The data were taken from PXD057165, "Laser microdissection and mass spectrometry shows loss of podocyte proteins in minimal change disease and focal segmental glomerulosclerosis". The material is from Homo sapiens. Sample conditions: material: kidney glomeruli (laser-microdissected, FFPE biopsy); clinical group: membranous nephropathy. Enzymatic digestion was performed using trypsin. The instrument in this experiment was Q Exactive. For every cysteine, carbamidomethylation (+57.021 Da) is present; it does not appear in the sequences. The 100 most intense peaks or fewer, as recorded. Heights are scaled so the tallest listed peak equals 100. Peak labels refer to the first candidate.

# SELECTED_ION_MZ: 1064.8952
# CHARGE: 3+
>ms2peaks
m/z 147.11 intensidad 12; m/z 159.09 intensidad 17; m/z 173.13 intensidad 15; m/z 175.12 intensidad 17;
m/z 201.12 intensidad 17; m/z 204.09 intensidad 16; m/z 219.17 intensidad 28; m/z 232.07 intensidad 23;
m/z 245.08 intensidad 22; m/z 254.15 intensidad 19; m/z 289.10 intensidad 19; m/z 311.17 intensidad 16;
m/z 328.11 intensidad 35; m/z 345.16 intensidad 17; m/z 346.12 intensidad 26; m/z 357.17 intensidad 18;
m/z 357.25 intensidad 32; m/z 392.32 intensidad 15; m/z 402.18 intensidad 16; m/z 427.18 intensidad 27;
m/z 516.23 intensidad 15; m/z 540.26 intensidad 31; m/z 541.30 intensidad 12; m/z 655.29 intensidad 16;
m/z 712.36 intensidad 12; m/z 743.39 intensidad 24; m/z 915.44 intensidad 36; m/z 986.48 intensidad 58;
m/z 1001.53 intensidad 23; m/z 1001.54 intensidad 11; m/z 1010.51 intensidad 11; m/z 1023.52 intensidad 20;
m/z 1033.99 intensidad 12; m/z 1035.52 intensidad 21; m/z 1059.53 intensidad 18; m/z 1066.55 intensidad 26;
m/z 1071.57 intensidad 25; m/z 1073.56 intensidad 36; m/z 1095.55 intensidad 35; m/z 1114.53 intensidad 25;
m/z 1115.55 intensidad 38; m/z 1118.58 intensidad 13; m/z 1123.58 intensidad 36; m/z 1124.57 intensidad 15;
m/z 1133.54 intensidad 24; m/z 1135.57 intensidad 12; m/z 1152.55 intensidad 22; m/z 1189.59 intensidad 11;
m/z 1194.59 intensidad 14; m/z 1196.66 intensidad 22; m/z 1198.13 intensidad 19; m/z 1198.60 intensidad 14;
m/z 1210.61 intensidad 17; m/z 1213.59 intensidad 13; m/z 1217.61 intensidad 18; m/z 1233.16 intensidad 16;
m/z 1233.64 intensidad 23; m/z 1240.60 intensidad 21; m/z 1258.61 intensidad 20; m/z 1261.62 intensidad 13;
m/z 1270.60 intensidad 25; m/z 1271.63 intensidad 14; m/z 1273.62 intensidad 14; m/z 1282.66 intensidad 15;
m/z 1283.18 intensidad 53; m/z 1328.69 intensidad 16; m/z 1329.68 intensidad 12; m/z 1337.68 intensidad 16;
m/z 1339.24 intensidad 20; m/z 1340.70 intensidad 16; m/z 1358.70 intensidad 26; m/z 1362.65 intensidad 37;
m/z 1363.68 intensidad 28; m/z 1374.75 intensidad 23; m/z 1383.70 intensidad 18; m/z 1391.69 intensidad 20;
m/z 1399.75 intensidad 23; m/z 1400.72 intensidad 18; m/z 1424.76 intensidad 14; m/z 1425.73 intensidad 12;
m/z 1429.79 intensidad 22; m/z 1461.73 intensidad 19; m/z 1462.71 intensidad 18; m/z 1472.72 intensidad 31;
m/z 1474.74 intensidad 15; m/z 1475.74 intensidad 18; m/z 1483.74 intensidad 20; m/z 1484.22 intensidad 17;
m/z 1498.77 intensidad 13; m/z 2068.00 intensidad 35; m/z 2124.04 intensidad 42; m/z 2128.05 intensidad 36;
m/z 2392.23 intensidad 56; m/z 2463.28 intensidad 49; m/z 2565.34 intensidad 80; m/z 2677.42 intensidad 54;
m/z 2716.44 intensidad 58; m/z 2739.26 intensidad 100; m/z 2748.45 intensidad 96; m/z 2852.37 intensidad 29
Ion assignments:
147.11 y1
357.25 y3
743.39 y7
986.48 y9
1133.54 y10
1073.56 y20 2+
2392.23 y22
2463.28 y23
1282.66 y24 2+
2677.42 y25
1339.24 y25 2+
2748.45 y26
1374.75 y26 2+
245.08 b2
346.12 b3
516.23 b5
1115.55 y10-H2O
328.11 b3-H2O
427.18 b4-H2O
712.36 b7-H2O
Proposed peptides:
  DETVALTAFVTIALHHGLAVFQDEGAEPLK (0.90)
Modifications: none
Monoisotopic mass: 3191.6503 Da
Precursor error: +4.2 ppm
Bond coverage: 13 of 29
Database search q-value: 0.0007
Precursor neutral mass: 3191.664 Da
Cleavage: one end was not made by the enzyme
Order not fixed by the main ion series: D1-E2, F9-V10, T11-V20, Q22-D23, E24-E27, P28-L29